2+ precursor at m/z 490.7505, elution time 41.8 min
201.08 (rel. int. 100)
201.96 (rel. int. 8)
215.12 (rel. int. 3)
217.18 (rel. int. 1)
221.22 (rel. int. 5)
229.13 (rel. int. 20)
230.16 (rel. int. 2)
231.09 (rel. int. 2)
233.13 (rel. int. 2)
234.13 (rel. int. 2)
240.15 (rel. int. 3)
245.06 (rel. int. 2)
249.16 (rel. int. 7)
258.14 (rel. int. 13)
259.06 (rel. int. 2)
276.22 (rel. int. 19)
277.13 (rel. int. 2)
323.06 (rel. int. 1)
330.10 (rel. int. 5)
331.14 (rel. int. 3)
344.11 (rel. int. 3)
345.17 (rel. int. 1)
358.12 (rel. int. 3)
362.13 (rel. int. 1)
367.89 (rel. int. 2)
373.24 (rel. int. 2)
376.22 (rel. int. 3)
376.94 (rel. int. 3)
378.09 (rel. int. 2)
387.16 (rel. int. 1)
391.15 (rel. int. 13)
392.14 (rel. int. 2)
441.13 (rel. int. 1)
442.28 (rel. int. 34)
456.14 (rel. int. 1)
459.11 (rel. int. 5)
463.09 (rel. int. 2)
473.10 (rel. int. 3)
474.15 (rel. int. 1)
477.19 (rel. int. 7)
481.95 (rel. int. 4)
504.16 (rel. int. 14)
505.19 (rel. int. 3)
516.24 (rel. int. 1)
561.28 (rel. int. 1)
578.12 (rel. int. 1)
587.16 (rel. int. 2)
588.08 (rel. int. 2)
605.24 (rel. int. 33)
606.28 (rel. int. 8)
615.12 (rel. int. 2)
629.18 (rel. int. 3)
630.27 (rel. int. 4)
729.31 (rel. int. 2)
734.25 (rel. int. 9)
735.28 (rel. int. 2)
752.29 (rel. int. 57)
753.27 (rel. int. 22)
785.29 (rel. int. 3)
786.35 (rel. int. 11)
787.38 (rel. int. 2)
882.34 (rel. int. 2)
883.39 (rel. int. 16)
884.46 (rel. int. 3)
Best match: DLFTLDEK
Reliability: 99%
Other candidates: none found
Precursor error: +0.2 ppm; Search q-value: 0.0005; Protein's organism: Bacillus subtilis; Order not fixed by the main ion series: D1-L2, E7-K8
Ion assignments:
201.08,a2
752.29,y6
605.24,y5
753.27,y6 isotope
229.13,b2
276.22,y2
504.16,y4
391.15,y3
258.14,y2-18
734.25,y6-18
606.28,y5 isotope
477.19,b4
459.11,b4-18
376.22,b3
505.19,y4 isotope
358.12,b3-18
392.14,y3 isotope

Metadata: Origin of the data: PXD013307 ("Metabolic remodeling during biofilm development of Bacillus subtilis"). The sample originates from Bacillus subtilis subsp. subtilis NCIB 3610 = ATCC 6051 = DSM 10. Enzymatic digestion was performed using trypsin. Peptide fragmentation: HCD. MS2 resolution: low (0.5 m/z tolerance).